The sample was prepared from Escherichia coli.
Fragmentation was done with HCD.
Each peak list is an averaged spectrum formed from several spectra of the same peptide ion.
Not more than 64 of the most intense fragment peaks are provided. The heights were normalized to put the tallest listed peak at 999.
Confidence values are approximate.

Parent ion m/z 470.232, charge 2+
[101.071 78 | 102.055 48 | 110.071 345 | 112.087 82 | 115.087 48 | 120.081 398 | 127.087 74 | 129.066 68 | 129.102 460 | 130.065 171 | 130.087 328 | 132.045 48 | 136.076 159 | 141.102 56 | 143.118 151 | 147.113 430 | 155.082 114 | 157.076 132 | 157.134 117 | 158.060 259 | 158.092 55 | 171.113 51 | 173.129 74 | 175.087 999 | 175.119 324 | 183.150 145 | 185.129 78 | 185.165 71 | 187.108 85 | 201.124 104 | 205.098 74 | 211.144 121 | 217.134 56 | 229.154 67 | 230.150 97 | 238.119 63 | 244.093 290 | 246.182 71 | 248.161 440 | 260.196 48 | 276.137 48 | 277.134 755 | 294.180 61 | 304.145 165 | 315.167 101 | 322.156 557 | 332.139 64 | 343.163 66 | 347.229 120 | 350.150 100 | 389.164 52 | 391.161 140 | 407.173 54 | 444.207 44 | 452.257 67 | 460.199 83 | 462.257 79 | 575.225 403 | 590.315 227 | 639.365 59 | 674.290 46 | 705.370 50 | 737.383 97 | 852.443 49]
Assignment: W(ox)FGADVTK
Probability correct: 0.99
PTMs: oxidation on W1 | Elemental formula: C44H62N10O13 | Explained intensity: 58% | Source protein: L-cystine-binding protein TcyJ (tcyJ, P0AEM9) | Position in protein: 259-266 | Order not shown by the fragments: none
Fragment annotation:
- 147.113: y1
- 248.161: y2
- 347.229: y3
- 462.257: y4
- 590.315: y6
- 737.383: y7
- 350.150: b2
- 407.173: b3
- 129.102: y1-H2O
- 130.087: y1-NH3
- 230.150: y2-H2O
- 332.139: b2-H2O
- 389.164: b3-H2O
- 460.199: b4-H2O
- 575.225: b5-H2O
- 674.290: b6-H2O
- 175.087: a1
- 322.156: a2
- 101.071: int GA-CO
- 129.066: int GA
- 173.129: int VT-CO
- 201.124: int VT
- 205.098: int FG
- 244.093: int GAD
- 276.137: int FGA
- 343.163: int GADV
- 391.161: int FGAD
- 120.081: imm. F